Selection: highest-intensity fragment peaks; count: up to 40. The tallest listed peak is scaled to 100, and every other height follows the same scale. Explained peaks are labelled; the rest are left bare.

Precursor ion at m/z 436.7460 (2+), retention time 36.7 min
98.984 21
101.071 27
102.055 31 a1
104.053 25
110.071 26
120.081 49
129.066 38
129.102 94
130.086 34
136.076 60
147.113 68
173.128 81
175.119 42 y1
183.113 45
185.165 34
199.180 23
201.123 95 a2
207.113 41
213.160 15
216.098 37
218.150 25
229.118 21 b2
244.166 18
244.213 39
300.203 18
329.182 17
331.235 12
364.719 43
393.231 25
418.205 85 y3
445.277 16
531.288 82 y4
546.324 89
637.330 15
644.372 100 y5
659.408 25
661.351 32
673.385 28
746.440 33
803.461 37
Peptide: EVLINER (confidence 85%); else EVIINER (confidence 15%)
Leucine and isoleucine cannot be told apart here.
Molecular formula: C37H65N11O13
Explained intensity: 28%
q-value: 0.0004
Observed mass: 871.477 Da

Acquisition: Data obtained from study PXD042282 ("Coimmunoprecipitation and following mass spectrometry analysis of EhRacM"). Organism: Entamoeba histolytica HM-1:IMSS. Conditions of this sample: strain: HM-1:IMSS; material: trophozoites; genotype: HA-EhRacM overexpression; treatment: DSP crosslinking; medium: BIS medium; extract: anti-HA co-immunoprecipitation eluate. Protease for the digest: trypsin. The mass spectrometer used for acquisition was Orbitrap Fusion Lumos.